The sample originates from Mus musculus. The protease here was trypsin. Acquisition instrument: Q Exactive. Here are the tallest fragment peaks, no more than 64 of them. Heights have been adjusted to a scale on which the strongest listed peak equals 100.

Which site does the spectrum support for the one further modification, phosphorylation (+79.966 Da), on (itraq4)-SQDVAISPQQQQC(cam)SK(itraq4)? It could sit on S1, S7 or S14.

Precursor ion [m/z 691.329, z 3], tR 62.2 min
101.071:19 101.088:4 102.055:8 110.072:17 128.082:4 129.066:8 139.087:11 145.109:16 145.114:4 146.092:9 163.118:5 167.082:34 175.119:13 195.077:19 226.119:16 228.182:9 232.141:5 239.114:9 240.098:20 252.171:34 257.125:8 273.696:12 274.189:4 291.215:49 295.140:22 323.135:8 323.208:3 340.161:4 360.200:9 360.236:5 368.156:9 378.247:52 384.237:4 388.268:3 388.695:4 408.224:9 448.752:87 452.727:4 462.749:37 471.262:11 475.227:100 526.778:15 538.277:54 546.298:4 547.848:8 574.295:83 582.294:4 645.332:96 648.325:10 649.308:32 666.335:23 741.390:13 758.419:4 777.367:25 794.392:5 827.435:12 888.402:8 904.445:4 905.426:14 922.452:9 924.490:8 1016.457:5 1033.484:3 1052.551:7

Evidence: b2 at 360.200, b3 at 475.227 and b5 at 645.332. Fits S7. Does not fit S1. The fragment evidence, y2 at 378.247, y3 at 538.277 and y4 at 666.335, agrees with S7 but not with S14. It sits on S7: (itraq4)-SQDVAIS(ph)PQQQQC(cam)SK(itraq4).

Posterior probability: 0.99
Fragment ions: 101.071: Q immonium; 145.109: cleaved tag; 226.119: int. PQ; 232.141: b1; 257.125: int. QQ; 274.189: y1-NH3; 291.215: y1; 360.200: b2; 360.236: y2-H2O; 378.247: y2; 388.695: y5-H2O²⁺; 452.727: y6-H2O²⁺; 475.227: b3; 538.277: y3; 546.298: a4; 574.295: b4; 645.332: b5; 648.325: y4-H2O; 649.308: y4-NH3; 666.335: y4; 741.390: b6-NH3; 758.419: b6; 777.367: y5-NH3; 794.392: y5; 827.435: b7-H3PO4; 904.445: y6-H2O; 905.426: y6-NH3; 922.452: y6; 924.490: b8-H3PO4; 1033.484: y7-NH3; 1052.551: b9-H3PO4